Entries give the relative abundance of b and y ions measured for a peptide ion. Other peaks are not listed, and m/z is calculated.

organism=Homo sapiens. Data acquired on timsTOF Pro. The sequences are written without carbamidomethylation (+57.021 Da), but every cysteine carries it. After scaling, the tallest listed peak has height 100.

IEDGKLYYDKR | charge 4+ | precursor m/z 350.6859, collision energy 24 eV
```text
303.214 ... 100% (y2)
418.241 ... 76% (y3)
543.277 ... 69% (b5)
581.304 ... 44% (y4)
744.367 ... 84% (y5)
```

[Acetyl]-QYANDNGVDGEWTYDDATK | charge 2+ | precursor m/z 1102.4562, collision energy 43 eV
```text
248.160 ... 98% (y2)
319.198 ... 24% (y3)
434.225 ... 94% (y4)
549.251 ... 100% (y5)
712.315 ... 92% (y6)
813.362 ... 54% (y7)
999.442 ... 46% (y8)
1076.428 ... 72% (b10)
1128.484 ... 43% (y9)
1185.506 ... 24% (y10)
1300.533 ... 58% (y11)
1456.623 ... 46% (y13)
```

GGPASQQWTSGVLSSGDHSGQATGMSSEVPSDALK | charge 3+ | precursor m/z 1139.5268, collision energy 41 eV
```text
260.197 ... 8% (y2)
331.234 ... 83% (y3)
446.261 ... 70% (y4)
498.231 ... 68% (b6)
626.289 ... 60% (b7)
630.346 ... 59% (y6)
729.414 ... 85% (y7)
760.867 ... 58% (y15^2)
812.369 ... 71% (b8)
876.900 ... 100% (b18^2)
913.416 ... 48% (b9)
987.447 ... 55% (y20^2)
1030.963 ... 77% (y21^2)
1048.475 ... 85% (b22^2)
1057.470 ... 55% (b11)
1074.479 ... 91% (y22^2)
1156.538 ... 17% (b12)
1193.030 ... 60% (b25^2)
1220.583 ... 24% (y12)
1269.622 ... 48% (b13)
1303.106 ... 60% (y27^2)
1396.146 ... 39% (y28^2)
1567.720 ... 40% (y31^2)
```

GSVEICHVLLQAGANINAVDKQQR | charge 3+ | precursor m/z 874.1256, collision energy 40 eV
```text
373.172 ... 37% (b4)
431.236 ... 43% (y3)
479.757 ... 45% (y8^2)
486.256 ... 36% (b5)
536.299 ... 55% (y9^2)
559.331 ... 30% (y4)
593.320 ... 100% (y10^2)
618.824 ... 34% (b11^2)
654.342 ... 30% (b12^2)
657.350 ... 70% (y12^2)
674.358 ... 46% (y5)
682.853 ... 71% (b13^2)
692.868 ... 54% (y13^2)
718.372 ... 41% (b14^2)
756.898 ... 7% (y14^2)
773.426 ... 26% (y6)
783.345 ... 49% (b7)
813.440 ... 35% (y15^2)
831.935 ... 80% (b16^2)
844.464 ... 36% (y7)
869.982 ... 51% (y16^2)
882.414 ... 47% (b8)
919.516 ... 53% (y17^2)
924.475 ... 32% (b18^2)
958.506 ... 23% (y8)
988.045 ... 50% (y18^2)
995.498 ... 26% (b9)
1068.061 ... 82% (y19^2)
1071.591 ... 35% (y9)
1095.570 ... 20% (b21^2)
1108.582 ... 11% (b10)
1185.633 ... 33% (y10)
1189.124 ... 50% (y21^2)
1236.641 ... 32% (b11)
1313.692 ... 20% (y12)
1364.699 ... 30% (b13)
1384.729 ... 38% (y13)
1435.736 ... 40% (b14)
```

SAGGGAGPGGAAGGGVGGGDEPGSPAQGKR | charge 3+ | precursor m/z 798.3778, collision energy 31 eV
```text
401.178 ... 37% (b6)
656.816 ... 79% (y14^2)
800.437 ... 46% (y8)
919.941 ... 94% (y22^2)
968.467 ... 100% (y23^2)
996.978 ... 41% (y24^2)
1026.533 ... 68% (y10)
1081.502 ... 17% (b16)
```

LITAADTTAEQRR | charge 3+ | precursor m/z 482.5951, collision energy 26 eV
```text
328.223 ... 21% (b3)
330.183 ... 41% (y5^2)
380.707 ... 50% (y6^2)
431.230 ... 44% (y7^2)
459.279 ... 44% (y3)
524.263 ... 38% (y9^2)
559.781 ... 85% (y10^2)
588.321 ... 39% (y4)
610.305 ... 100% (y11^2)
666.847 ... 65% (y12^2)
```

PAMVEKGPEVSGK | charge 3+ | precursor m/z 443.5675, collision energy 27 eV
```text
390.235 ... 100% (y4)
470.234 ... 82% (b9^2)
519.277 ... 47% (y5)
580.803 ... 90% (y11^2)
616.321 ... 40% (y12^2)
616.330 ... 60% (y6)
673.352 ... 67% (y7)
930.489 ... 70% (y9)
```